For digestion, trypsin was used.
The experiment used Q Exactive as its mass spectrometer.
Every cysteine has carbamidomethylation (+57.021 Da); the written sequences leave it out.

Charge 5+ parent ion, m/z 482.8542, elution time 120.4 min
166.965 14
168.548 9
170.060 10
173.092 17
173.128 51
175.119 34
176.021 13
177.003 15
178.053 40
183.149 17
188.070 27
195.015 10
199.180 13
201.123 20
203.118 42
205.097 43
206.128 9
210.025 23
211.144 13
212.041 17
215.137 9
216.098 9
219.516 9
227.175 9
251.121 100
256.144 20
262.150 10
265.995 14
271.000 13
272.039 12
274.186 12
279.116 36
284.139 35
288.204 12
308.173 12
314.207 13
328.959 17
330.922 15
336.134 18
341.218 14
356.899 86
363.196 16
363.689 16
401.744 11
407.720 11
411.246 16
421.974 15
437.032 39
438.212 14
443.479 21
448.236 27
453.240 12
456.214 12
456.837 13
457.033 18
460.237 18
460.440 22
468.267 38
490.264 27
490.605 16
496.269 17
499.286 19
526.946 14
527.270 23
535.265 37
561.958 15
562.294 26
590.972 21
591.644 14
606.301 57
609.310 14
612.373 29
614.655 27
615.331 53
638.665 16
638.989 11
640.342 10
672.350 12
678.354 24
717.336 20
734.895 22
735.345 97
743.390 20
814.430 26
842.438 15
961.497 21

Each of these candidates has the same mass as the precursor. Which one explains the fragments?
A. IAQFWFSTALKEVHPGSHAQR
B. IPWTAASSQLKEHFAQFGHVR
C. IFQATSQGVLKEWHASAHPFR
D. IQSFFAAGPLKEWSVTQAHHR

Option B. Looking at matched b and y ions, we get 2 for A, 20 for B, 1 for C and 2 for D.

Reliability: 99%
Ion assignments: y1 (175.119); a2 (183.149); y3++ (206.128); b2 (211.144); y2 (274.186); y5++ (308.173); y6-NH3++ (363.689); y7++ (407.720); y3 (411.246); y20^5 (460.237); y20^5 iso1 (460.440); y4 (468.267); y12+++ (490.264); internal-QLKE (499.286); y14+++ (561.958); y14+++ iso1 (562.294); y15+++ (590.972); y16+++ (614.655); y5 (615.331); b6 (640.342); y11++ (678.354); y12++ (734.895); y6 (743.390); y7 (814.430); y14++ (842.438); y8 (961.497)
Further peaks fit a co-eluting peptide: SLLINAVEASCIR [z=3] - b2 (201.123); y2 (288.204); b3 (314.207); y3 (448.236); y4 (535.265); y5 (606.301); b6 (612.373); y6 (735.345)